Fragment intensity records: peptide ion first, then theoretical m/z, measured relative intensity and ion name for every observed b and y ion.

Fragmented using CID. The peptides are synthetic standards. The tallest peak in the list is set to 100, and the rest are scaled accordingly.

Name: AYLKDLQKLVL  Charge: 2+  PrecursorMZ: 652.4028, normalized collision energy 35
231.170, 3.1% <y2>
235.108, 12.0% <b2>
348.192, 5.9% <b3>
357.250, 2.2% <y6(2+)>
414.763, 2.1% <y7(2+)>
472.349, 7.7% <y4>
478.811, 0.9% <y8(2+)>
480.779, 1.5% <b8(2+)>
535.353, 8.3% <y9(2+)>
537.321, 25.6% <b9(2+)>
586.856, 100.0% <b10(2+)>
591.314, 2.6% <b5>
600.408, 1.7% <y5>
704.398, 2.3% <b6>
713.492, 2.9% <y6>
828.519, 4.2% <y7>
832.456, 12.6% <b7>
956.614, 4.8% <y8>
960.551, 6.4% <b8>
1069.698, 2.7% <y9>
1073.635, 10.1% <b9>
1172.704, 0.8% <b10>

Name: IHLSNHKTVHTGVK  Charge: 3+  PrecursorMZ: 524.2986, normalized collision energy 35
147.113, 0.1% <y1>
226.137, 0.3% <b4(2+)>
246.181, 0.4% <y2>
251.150, 25.8% <b2>
271.158, 0.3% <y5(2+)>
283.158, 0.1% <b5(2+)>
303.203, 0.9% <y3>
320.692, 0.2% <y6(2+)>
351.688, 0.8% <b6(2+)>
364.234, 7.7% <b3>
371.216, 0.7% <y7(2+)>
404.250, 2.0% <y4>
415.735, 13.5% <b7(2+)>
435.264, 4.0% <y8(2+)>
451.266, 2.0% <b4>
466.259, 4.6% <b8(2+)>
503.793, 8.3% <y9(2+)>
515.793, 7.3% <b9(2+)>
541.309, 3.5% <y5>
560.815, 3.1% <y10(2+)>
565.309, 1.4% <b5>
584.323, 3.0% <b10(2+)>
604.331, 15.1% <y11(2+)>
634.847, 1.9% <b11(2+)>
640.378, 6.9% <y6>
660.873, 100.0% <y12(2+)>
663.357, 2.3% <b12(2+)>
702.368, 2.4% <b6>
712.891, 11.8% <b13(2+)>
729.402, 6.6% <y13(2+)>
741.425, 17.7% <y7>
830.463, 0.5% <b7>
869.520, 2.1% <y8>
931.511, 0.1% <b8>
1006.579, 0.1% <y9>
1030.579, 0.1% <b9>
1207.654, 0.1% <y11>

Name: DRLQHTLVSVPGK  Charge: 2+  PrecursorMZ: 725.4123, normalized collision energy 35
204.134, 1.0% <y2>
272.135, 1.0% <b2>
301.187, 53.7% <y3>
350.224, 0.3% <y7(2+)>
376.196, 3.1% <b6(2+)>
385.219, 0.9% <b3>
400.255, 3.2% <y4>
432.738, 4.8% <b7(2+)>
469.277, 1.3% <y9(2+)>
482.272, 8.5% <b8(2+)>
487.287, 7.8% <y5>
513.278, 3.5% <b4>
525.788, 4.8% <b9(2+)>
533.306, 3.8% <y10(2+)>
575.322, 7.7% <b10(2+)>
586.356, 5.6% <y6>
623.849, 1.6% <b11(2+)>
650.337, 4.5% <b5>
652.359, 6.4% <b12(2+)>
667.899, 38.2% <y12(2+)>
699.440, 2.2% <y7>
751.385, 2.2% <b6>
800.488, 2.9% <y8>
864.469, 7.3% <b7>
937.547, 2.1% <y9>
963.537, 19.0% <b8>
1050.569, 4.7% <b9>
1065.605, 0.4% <y10>
1149.637, 100.0% <b10>
1178.689, 1.0% <y11>
1246.690, 0.3% <b11>
1303.712, 3.0% <b12>

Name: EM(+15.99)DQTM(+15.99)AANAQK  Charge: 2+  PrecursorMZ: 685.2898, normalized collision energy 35
275.171, 12.7% <y2>
277.085, 3.7% <b2>
346.208, 27.9% <y3>
392.112, 4.2% <b3>
460.251, 100.0% <y4>
520.171, 5.8% <b4>
531.289, 31.9% <y5>
547.251, 15.5% <y10(2+)>
602.326, 80.6% <y6>
620.768, 13.4% <y11(2+)>
621.218, 13.4% <b5>
749.361, 49.1% <y7>
768.254, 6.3% <b6>
839.291, 4.4% <b7>
850.409, 37.7% <y8>
910.328, 6.4% <b8>
978.467, 4.1% <y9>
1024.371, 4.5% <b9>
1093.494, 18.0% <y10>
1095.408, 4.4% <b10>
1223.467, 14.0% <b11>

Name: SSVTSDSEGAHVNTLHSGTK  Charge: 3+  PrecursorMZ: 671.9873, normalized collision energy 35
248.160, 0.2% <y2>
274.140, 4.8% <b3>
321.682, 0.2% <y6(2+)>
372.206, 0.2% <y7(2+)>
375.187, 13.3% <b4>
392.214, 0.5% <y4>
429.227, 0.1% <y8(2+)>
462.219, 2.2% <b5>
478.762, 0.2% <y9(2+)>
529.723, 1.2% <b11(2+)>
547.291, 1.9% <y10(2+)>
577.246, 5.2% <b6>
579.257, 0.9% <b12(2+)>
611.320, 3.0% <y12(2+)>
664.278, 7.1% <b7>
686.802, 1.4% <b14(2+)>
719.358, 7.3% <y14(2+)>
743.344, 0.9% <b15(2+)>
743.405, 0.9% <y7>
811.874, 100.0% <b16(2+)>
850.342, 0.1% <b9>
855.390, 1.0% <b17(2+)>
857.448, 1.3% <y8>
870.911, 83.8% <y17(2+)>
883.901, 1.0% <b18(2+)>
956.516, 0.2% <y9>
963.961, 0.6% <y19(2+)>
1058.438, 1.0% <b11>
1093.575, 0.2% <y10>
1350.676, 0.2% <y13>

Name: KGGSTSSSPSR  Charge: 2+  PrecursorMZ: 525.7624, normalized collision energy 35
175.119, 6.0% <y1>
186.124, 2.0% <b2>
303.148, 2.8% <b7(2+)>
330.177, 3.2% <b4>
346.664, 13.3% <b8(2+)>
359.204, 13.2% <y3>
395.190, 1.0% <b9(2+)>
431.225, 5.4% <b5>
433.204, 100.0% <y9(2+)>
446.236, 79.8% <y4>
461.715, 1.1% <y10(2+)>
533.268, 2.5% <y5>
605.289, 1.5% <b7>
620.300, 15.2% <y6>
692.321, 5.9% <b8>
721.348, 6.7% <y7>
789.374, 1.3% <b9>
808.380, 14.1% <y8>
865.401, 13.5% <y9>
876.406, 1.4% <b10>
922.422, 28.9% <y10>

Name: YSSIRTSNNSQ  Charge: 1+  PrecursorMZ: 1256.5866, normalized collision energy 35
451.219, 0.8% <b4>
549.226, 2.1% <y5>
607.320, 40.1% <b5>
650.274, 8.1% <y6>
708.367, 11.9% <b6>
795.400, 8.6% <b7>
806.375, 10.5% <y7>
909.442, 18.6% <b8>
919.459, 34.6% <y8>
1006.491, 46.6% <y9>
1023.485, 48.1% <b9>
1093.523, 25.4% <y10>
1110.517, 100.0% <b10>

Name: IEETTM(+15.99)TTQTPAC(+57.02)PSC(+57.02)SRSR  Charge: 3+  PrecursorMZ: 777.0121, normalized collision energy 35
243.134, 20.6% <b2>
253.146, 0.8% <y4(2+)>
262.151, 1.4% <y2>
333.161, 2.1% <y5(2+)>
372.177, 12.3% <b3>
418.252, 1.8% <y3>
425.203, 45.7% <y7(2+)>
473.224, 10.6% <b4>
505.219, 26.9% <y8(2+)>
505.284, 26.9% <y4>
540.737, 7.9% <y9(2+)>
574.272, 8.9% <b5>
589.264, 100.0% <y10(2+)>
639.788, 39.2% <y11(2+)>
665.315, 4.7% <y5>
703.817, 31.2% <y12(2+)>
721.307, 19.2% <b6>
752.347, 5.8% <y6>
754.341, 62.1% <y13(2+)>
804.865, 76.7% <y14(2+)>
822.355, 8.2% <b7>
849.400, 1.9% <y7>
878.382, 81.5% <y15(2+)>
928.906, 74.9% <y16(2+)>
979.430, 97.7% <y17(2+)>
1009.430, 34.4% <y8>
1051.461, 9.3% <b9>
1080.467, 24.2% <y9>
1152.509, 15.8% <b10>
1177.520, 1.2% <y10>
1278.568, 0.4% <y11>
1320.599, 3.3% <b12>
1406.626, 4.4% <y12>
1480.629, 3.9% <b13>
1664.714, 1.0% <b15>

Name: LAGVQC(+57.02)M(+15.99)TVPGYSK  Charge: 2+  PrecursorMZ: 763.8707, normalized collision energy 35
234.145, 1.7% <y2>
242.150, 0.6% <b3>
341.218, 1.4% <b4>
376.203, 0.1% <y7(2+)>
397.208, 1.2% <y3>
449.721, 0.1% <y8(2+)>
454.230, 1.7% <y4>
469.277, 1.5% <b5>
529.736, 0.3% <y9(2+)>
551.282, 100.0% <y5>
593.765, 3.3% <y10(2+)>
629.308, 0.6% <b6>
643.299, 1.0% <y11(2+)>
650.351, 3.4% <y6>
671.810, 4.4% <y12(2+)>
707.329, 1.5% <y13(2+)>
751.398, 2.2% <y7>
776.343, 1.0% <b7>
877.391, 3.1% <b8>
898.434, 2.7% <y8>
976.459, 46.5% <b9>
1058.464, 7.9% <y9>
1073.512, 0.7% <b10>
1130.533, 0.7% <b11>
1186.523, 8.9% <y10>
1285.592, 0.2% <y11>
1293.597, 7.0% <b12>
1342.613, 0.7% <y12>
1380.629, 1.1% <b13>
1413.650, 0.1% <y13>

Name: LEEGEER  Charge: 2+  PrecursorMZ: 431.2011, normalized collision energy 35
175.119, 5.4% <y1>
243.134, 50.2% <b2>
245.616, 0.5% <y4(2+)>
304.162, 7.1% <y2>
310.138, 1.4% <y5(2+)>
372.177, 10.1% <b3>
374.659, 5.1% <y6(2+)>
429.198, 0.1% <b4>
490.226, 18.5% <y4>
558.241, 2.9% <b5>
619.268, 100.0% <y5>
687.283, 4.3% <b6>
748.311, 7.8% <y6>

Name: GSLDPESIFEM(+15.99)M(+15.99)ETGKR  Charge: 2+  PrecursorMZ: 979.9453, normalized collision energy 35
303.214, 0.1% <y2>
360.235, 1.5% <y3>
373.172, 1.6% <b4>
461.283, 3.4% <y4>
470.225, 0.6% <b5>
507.223, 0.2% <y8(2+)>
590.326, 2.2% <y5>
599.267, 3.2% <b6>
637.299, 0.2% <y10(2+)>
680.815, 3.4% <y11(2+)>
686.299, 3.2% <b7>
737.361, 4.1% <y6>
745.337, 1.2% <y12(2+)>
793.863, 100.0% <y13(2+)>
799.383, 6.2% <b8>
851.377, 5.6% <y14(2+)>
884.396, 5.5% <y7>
892.890, 1.6% <b16(2+)>
907.919, 1.9% <y15(2+)>
946.452, 3.6% <b9>
951.435, 12.8% <y16(2+)>
1013.439, 4.9% <y8>
1075.494, 2.2% <b10>
1160.507, 13.7% <y9>
1222.530, 1.1% <b11>
1273.592, 3.9% <y10>
1360.624, 5.2% <y11>
1369.565, 0.4% <b12>
1489.666, 0.9% <y12>
1498.608, 1.1% <b13>
1586.719, 4.3% <y13>
1599.655, 0.5% <b14>
1656.677, 0.5% <b15>
1701.746, 0.1% <y14>
1784.772, 2.3% <b16>

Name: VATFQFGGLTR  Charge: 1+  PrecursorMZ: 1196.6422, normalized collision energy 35
389.251, 7.8% <y3>
419.229, 2.4% <b4>
446.272, 28.2% <y4>
503.294, 57.7% <y5>
547.287, 20.0% <b5>
650.362, 75.5% <y6>
694.356, 25.1% <b6>
751.377, 30.2% <b7>
778.421, 47.7% <y7>
808.399, 32.8% <b8>
921.483, 45.4% <b9>
925.489, 100.0% <y8>
1022.531, 19.7% <b10>
1026.537, 66.7% <y9>
1097.574, 22.8% <y10>

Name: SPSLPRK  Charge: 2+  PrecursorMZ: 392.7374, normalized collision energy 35
147.113, 20.3% <y1>
185.092, 38.4% <b2>
257.179, 2.7% <y4(2+)>
272.124, 30.6% <b3>
300.695, 44.0% <y5(2+)>
303.214, 13.2% <y2>
319.685, 16.2% <b6(2+)>
349.221, 100.0% <y6(2+)>
400.267, 72.0% <y3>
482.261, 20.4% <b5>
513.351, 31.7% <y4>
600.383, 73.7% <y5>
638.362, 27.8% <b6>
697.436, 1.9% <y6>